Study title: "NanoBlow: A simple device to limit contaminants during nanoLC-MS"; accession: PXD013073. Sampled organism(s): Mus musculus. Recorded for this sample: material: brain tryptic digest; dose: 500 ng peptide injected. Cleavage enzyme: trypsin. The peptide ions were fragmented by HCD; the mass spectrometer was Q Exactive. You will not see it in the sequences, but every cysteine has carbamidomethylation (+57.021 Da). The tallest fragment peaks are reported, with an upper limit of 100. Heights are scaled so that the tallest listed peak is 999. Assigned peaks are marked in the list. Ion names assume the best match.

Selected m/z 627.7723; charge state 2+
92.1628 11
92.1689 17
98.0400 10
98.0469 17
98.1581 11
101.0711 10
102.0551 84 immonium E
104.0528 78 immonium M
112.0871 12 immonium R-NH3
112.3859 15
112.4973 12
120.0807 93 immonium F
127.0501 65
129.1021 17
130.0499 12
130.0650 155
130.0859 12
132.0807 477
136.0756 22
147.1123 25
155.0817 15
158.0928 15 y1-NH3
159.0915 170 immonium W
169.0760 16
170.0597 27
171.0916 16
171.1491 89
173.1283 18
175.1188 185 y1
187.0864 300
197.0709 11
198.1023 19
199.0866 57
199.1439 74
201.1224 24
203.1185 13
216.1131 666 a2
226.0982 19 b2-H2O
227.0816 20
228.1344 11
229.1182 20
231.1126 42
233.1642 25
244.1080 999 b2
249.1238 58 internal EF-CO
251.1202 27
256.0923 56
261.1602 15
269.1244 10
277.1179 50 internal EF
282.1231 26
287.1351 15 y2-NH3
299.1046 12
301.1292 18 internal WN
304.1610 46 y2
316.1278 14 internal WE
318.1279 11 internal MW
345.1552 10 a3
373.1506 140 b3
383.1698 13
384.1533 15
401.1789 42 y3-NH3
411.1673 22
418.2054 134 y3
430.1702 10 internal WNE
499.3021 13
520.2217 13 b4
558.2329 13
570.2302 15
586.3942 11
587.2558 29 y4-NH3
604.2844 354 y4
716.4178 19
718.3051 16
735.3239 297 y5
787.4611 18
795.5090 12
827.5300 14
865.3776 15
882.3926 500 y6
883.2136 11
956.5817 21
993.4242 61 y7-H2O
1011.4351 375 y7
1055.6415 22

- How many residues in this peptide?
  9 residues in total.

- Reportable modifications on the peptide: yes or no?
  No reportable modification.

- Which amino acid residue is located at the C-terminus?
  Arginine (R)

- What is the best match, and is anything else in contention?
  GWEFMWNER [99%]

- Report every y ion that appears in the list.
  y1, y2, y3, y4, y5, y6 and y7.

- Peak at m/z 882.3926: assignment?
  The ion y6 gives the peak at m/z 882.3926; it corresponds to the last 6 residues (FMWNER), charge 1+.

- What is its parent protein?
  Creatine kinase S-type, mitochondrial (Ckmt2, Q6P8J7), residues 302 to 310 (shared; other genes: 1).

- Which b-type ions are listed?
  b2, b3 and b4.